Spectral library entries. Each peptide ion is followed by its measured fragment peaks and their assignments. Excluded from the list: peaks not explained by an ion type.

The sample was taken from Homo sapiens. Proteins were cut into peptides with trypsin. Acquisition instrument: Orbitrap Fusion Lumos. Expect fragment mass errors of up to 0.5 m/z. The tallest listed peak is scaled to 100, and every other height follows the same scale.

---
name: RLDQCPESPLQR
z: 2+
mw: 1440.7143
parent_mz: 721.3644
x: [157.1,175.1,286.2,385.3,386.3,496.3,513.4,826.4,842.5,912.5,929.5,1057.6,1058.6,1139.6,1172.6,1268.7,1285.7]
y: [31.9,95.2,15.9,100.0,16.6,23.3,28.1,22.2,43.2,24.0,49.2,76.6,28.1,14.5,15.9,17.9,20.1]
ion: ["y1-H2O","y1","y2-NH3","b3","b3 isotope","b4-NH3","y4 or b4","y7","b7","b8-NH3 or y8-NH3","y8 or b8","y9","y9 isotope","b10","y10","y11-NH3","y11"]
Chance of being right: 99%

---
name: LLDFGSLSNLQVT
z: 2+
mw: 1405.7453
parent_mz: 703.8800
x: [120.2,199.2,201.2,219.2,227.2,329.2,342.2,347.2,461.3,546.3,556.3,615.3,633.3,728.4,746.4,815.5,833.4,947.5,948.5,1060.5,1061.5]
y: [30.5,100.0,41.3,91.1,57.1,23.5,64.0,16.9,20.2,16.6,17.6,26.6,35.6,20.6,25.5,22.1,18.6,57.3,22.3,36.8,19.0]
ion: ["Imm-F","a2","y2-H2O","y2","b2","y3-H2O","b3","y3","a4","b5","y5-H2O","b6-H2O","b6","b7-H2O","b7","b8-H2O","b8","b9","b9 isotope","b10","b10 isotope"]
Chance of being right: 99%